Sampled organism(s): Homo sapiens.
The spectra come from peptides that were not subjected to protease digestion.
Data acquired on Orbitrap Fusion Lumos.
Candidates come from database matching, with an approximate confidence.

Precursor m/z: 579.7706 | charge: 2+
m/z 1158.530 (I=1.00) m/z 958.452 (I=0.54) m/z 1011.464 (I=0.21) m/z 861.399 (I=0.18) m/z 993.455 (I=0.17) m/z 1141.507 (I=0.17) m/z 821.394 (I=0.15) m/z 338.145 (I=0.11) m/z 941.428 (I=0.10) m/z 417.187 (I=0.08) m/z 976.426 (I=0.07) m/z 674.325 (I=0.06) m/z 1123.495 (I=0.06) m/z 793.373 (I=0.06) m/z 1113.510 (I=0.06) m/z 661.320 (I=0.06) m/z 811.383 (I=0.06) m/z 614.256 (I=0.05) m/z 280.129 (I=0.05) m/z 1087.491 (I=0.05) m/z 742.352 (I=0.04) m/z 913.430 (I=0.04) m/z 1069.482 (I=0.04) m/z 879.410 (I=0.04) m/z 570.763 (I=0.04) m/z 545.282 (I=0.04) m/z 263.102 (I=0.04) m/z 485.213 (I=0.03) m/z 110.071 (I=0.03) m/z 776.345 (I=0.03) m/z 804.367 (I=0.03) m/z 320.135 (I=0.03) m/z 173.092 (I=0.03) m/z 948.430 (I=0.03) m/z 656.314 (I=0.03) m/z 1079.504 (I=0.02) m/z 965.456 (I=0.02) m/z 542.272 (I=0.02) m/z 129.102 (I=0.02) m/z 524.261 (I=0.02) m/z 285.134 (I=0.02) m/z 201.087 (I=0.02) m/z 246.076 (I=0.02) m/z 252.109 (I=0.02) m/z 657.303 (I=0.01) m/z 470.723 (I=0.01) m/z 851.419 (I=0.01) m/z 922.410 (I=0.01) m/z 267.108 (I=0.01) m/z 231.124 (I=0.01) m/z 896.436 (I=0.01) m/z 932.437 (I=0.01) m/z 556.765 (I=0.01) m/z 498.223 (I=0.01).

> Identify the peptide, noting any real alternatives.
1. AEHFEKHNF	firm

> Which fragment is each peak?
280.13  y2
417.19  y3
545.28  y4
674.33  y5
821.39  y6
958.45  y7
1087.49  y8
201.09  b2
338.15  b3
485.21  b4
614.26  b5
742.35  b6
879.41  b7
993.46  b8
263.10  y2-NH3
656.31  y5-H2O
657.30  y5-NH3
804.37  y6-NH3
941.43  y7-NH3
470.72  y7-H2O++
1069.48  y8-H2O
320.14  b3-H2O
861.40  b7-H2O
976.43  b8-NH3
173.09  a2
851.42  a7
965.46  a8
570.76  precursor-H2O++
1158.53  precursor
252.11  int. HN
267.11  int. EH
285.13  int. HF
542.27  int. HFEK
110.07  imm(H)

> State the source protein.
Exocyst complex component 2 (EXOC2, Q96KP1), residues 730 to 738.

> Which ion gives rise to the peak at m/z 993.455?
m/z 993.455 is b8: the first 8 residues (AEHFEKHN), charge 1+.

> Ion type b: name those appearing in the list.
b2, b3, b4, b5, b6, b7 and b8.

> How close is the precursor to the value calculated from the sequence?
A theoretical m/z of 579.7700 puts the error at +1.1 ppm.